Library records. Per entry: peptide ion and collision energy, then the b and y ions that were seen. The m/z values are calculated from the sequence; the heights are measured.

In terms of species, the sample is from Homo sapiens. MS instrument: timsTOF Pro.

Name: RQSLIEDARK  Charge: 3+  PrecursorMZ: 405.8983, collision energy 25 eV
245.143; 17 "y4++"
285.167; 22 "b2"
303.214; 9 "y2"
309.664; 12 "y5++"
372.199; 24 "b3"
374.251; 37 "y3"
485.283; 100 "b4"
489.278; 34 "y4"
535.291; 15 "b9++"
598.367; 24 "b5"
618.321; 71 "y5"
727.410; 13 "b6"
731.405; 29 "y6"
842.437; 7 "b7"

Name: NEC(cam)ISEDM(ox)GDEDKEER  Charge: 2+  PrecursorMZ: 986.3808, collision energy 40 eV
304.162; 57 "y2"
404.123; 32 "b3"
561.299; 100 "y4"
848.309; 89 "b7"
1239.479; 60 "y10"
1368.522; 96 "y11"

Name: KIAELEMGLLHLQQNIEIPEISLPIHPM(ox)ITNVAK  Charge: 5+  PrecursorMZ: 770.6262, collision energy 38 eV
218.150; 28 "y2"
242.186; 20 "b2"
313.223; 34 "b3"
431.261; 16 "y4"
442.266; 50 "b4"
532.309; 43 "y5"
555.350; 58 "b5"
570.316; 6 "y10++"
618.344; 81 "b11++"
618.842; 44 "y11++"
645.393; 14 "y6"
675.384; 38 "y12++"
684.393; 53 "b6"
718.900; 96 "y13++"
738.916; 16 "b13++"
775.442; 26 "y14++"
792.428; 13 "y7"
802.945; 26 "b14++"
815.433; 27 "b7"
839.963; 53 "y15++"
859.967; 53 "b15++"
872.455; 16 "b8"
888.490; 75 "y16++"
889.481; 62 "y8"
916.509; 46 "b16++"
945.032; 38 "y17++"
981.030; 100 "b17++"
985.539; 22 "b9"
1009.553; 19 "y18++"
1026.540; 13 "y9"
1037.572; 42 "b18++"
1098.623; 16 "b10"
1236.677; 30 "y11"
1349.761; 6 "y12"
1476.824; 6 "b13"

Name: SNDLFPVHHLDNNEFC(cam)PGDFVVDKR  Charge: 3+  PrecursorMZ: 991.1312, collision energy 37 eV
303.214; 31 "y2"
317.109; 55 "b3"
418.241; 8 "y3"
430.193; 100 "b4"
516.777; 64 "y9++"
517.309; 39 "y4"
577.262; 51 "b5"
670.327; 41 "y11++"
674.314; 34 "b6"
752.352; 81 "b13++"
763.446; 39 "y6"
773.383; 29 "b7"
890.408; 90 "b15++"
935.495; 10 "y8"
970.423; 38 "b16++"
1032.547; 31 "y9"
1047.460; 16 "b18++"
1100.005; 19 "y18++"
1104.974; 70 "b19++"
1198.066; 45 "y20++"
1271.600; 63 "y21++"
1335.090; 27 "b23++"
1339.646; 9 "y11"

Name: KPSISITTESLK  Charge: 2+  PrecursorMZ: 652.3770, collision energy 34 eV
226.155; 98 "b2"
260.197; 24 "y2"
313.187; 77 "b3"
347.229; 100 "y3"
426.271; 58 "b4"
476.271; 20 "y4"
513.303; 34 "b5"
577.319; 67 "y5"
626.387; 13 "b6"
678.367; 61 "y6"
727.435; 57 "b7"
791.451; 59 "y7"
828.483; 33 "b8"
878.483; 81 "y8"
957.525; 37 "b9"
991.567; 67 "y9"
1044.557; 19 "b10"
1078.599; 77 "y10"
1157.641; 36 "b11"
1175.652; 67 "y11"

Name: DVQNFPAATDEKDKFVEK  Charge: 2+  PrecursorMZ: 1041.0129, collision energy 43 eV
276.155; 52 "y2"
343.161; 39 "b3"
375.224; 74 "y3"
457.204; 64 "b4"
522.292; 76 "y4"
604.273; 100 "b5"
650.387; 81 "y5"
701.325; 38 "b6"
765.414; 28 "y6"
772.362; 51 "b7"
843.400; 72 "b8"
1022.552; 48 "y8"
1059.474; 27 "b10"
1137.579; 13 "y9"
1238.626; 29 "y10"
1477.753; 32 "y13"

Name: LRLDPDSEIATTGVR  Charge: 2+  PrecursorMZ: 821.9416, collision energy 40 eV
270.192; 12 "b2"
331.209; 30 "y3"
498.303; 100 "b4"
533.304; 20 "y5"
604.341; 20 "y6"
710.383; 30 "b6"
717.425; 12 "y7"
926.458; 10 "b8"
933.500; 17 "y9"
1110.579; 22 "b10"
1145.580; 30 "y11"
1260.607; 14 "y12"
1373.691; 15 "y13"

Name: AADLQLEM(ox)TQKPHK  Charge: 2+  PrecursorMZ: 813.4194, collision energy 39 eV
258.108; 79 "b3"
284.172; 71 "y2"
371.193; 100 "b4"
381.224; 65 "y3"
499.251; 10 "b5"
509.319; 61 "y4"
612.335; 43 "b6"
637.378; 36 "y5"
738.426; 54 "y6"
741.378; 47 "b7"
885.461; 20 "y7"
888.413; 11 "b8"
989.461; 53 "b9"
1014.504; 59 "y8"
1127.588; 11 "y9"
1245.614; 50 "b11"

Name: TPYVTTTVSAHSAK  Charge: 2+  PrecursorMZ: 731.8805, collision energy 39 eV
305.182; 25 "y3"
362.171; 100 "b3"
442.241; 21 "y4"
461.239; 40 "b4"
513.278; 11 "y5"
562.287; 25 "b5"
600.310; 16 "y6"
663.335; 10 "b6"
699.378; 9 "y7"
764.383; 19 "b7"
800.426; 16 "y8"
863.451; 16 "b8"
901.474; 29 "y9"
1002.521; 41 "y10"
1101.590; 14 "y11"
1158.579; 5 "b11"
1264.653; 9 "y12"

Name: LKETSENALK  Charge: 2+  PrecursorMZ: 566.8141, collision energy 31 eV
242.186; 55 "b2"
371.229; 18 "b3"
445.277; 36 "y4"
472.277; 17 "b4"
559.309; 100 "b5"
574.320; 22 "y5"
661.352; 46 "y6"
688.351; 23 "b6"
762.399; 96 "y7"
802.394; 20 "b7"
873.431; 42 "b8"
891.442; 43 "y8"
1019.537; 39 "y9"

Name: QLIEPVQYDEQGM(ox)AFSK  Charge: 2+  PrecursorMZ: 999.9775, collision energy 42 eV
242.150; 28 "b2"
355.234; 100 "b3"
381.213; 37 "y3"
452.250; 46 "y4"
484.277; 53 "b4"
599.286; 19 "y5"
656.307; 22 "y6"
680.398; 43 "b6"
784.366; 69 "y7"
808.456; 25 "b7"
913.408; 59 "y8"
971.520; 47 "b8"
1028.435; 32 "y9"
1086.547; 9 "b9"
1191.499; 43 "y10"
1319.557; 41 "y11"
1515.678; 11 "y13"
1644.721; 36 "y14"